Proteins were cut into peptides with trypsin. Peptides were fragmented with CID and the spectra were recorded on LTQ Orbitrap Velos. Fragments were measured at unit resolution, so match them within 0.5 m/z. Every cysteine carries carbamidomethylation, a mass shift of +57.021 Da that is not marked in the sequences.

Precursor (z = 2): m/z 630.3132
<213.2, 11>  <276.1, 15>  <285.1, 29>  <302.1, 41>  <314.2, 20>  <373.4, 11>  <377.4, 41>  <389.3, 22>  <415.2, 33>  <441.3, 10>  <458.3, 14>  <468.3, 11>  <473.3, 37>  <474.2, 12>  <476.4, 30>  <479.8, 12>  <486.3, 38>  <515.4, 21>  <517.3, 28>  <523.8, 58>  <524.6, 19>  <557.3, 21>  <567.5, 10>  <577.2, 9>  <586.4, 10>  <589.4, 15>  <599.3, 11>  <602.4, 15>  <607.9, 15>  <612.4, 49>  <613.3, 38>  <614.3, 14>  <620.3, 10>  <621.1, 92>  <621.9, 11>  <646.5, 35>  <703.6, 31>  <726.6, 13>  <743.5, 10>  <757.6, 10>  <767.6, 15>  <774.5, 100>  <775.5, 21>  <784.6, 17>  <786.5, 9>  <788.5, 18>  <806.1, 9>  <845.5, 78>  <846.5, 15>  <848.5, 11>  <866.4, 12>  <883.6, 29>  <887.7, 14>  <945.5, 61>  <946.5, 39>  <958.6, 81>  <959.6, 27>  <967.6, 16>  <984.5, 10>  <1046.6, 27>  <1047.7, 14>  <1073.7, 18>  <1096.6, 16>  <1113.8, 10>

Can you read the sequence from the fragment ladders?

Precursor m/z 630.3132, charge 2+, neutral mass 1258.612 Da.

y ions read from the C-terminal end; the starting point is water plus a proton (19.018):
y2 276.1: +257.1 = a gap that could be A + W, or C(+57.02) + P, or E + K/Q, or R + T
y3 389.3: +113.2 = L/I
y4 517.3: +128.0 = K/Q
y5 646.5: +129.2 = E
y6 774.5: +128.0 = K/Q
y7 845.5: +71.0 = A
y8 958.6: +113.1 = L/I
y9 1073.7: +115.1 = D
Subtracting the last y ion from MH+: 185.9 = W

Here is the b series, read from the N-terminus and starting from a proton (1.007):
b2 302.1: +301.1 = a gap that could be D + W
b3 415.2: +113.1 = L/I
b4 486.3: +71.1 = A
b6 743.5: +257.2 = a gap that could be A + W, or C(+57.02) + P, or E + K/Q, or R + T
b8 984.5: +241.0 = a gap that could be K/Q + L/I
Remaining mass between the last b ion and MH+ - H2O: 257.1 = a gap that could be A + W, or C(+57.02) + P, or E + K/Q, or R + T

Putting the steps together: WDLA(K/Q)E(K/Q)L<257.1>. This is not a full sequence. Read L as L or I.

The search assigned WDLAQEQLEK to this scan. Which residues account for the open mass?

257.1: EK, 257.138 by calculation
Whole peptide: calculated 1258.619 Da, measured 1258.612.

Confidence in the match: 0.99
Explained peaks:
- 774.5: y(6)
- 621.1: precursor-H2O++
- 958.6: y(8)
- 845.5: y(7)
- 302.1: b(2)
- 486.3: b(4)
- 646.5: y(5)
- 415.2: b(3)
- 517.3: y(4)
- 959.6: y(8) isotope
- 389.3: y(3)
- 775.5: y(6) isotope
- 1073.7: y(9)
- 967.6: b(8)-NH3
- 1096.6: b(9)-NH3
- 846.5: y(7) isotope
- 276.1: y(2)
- 458.3: a(4)
- 479.8: y(8)++
- 468.3: b(4)-H2O
- 984.5: b(8)
- 743.5: b(6)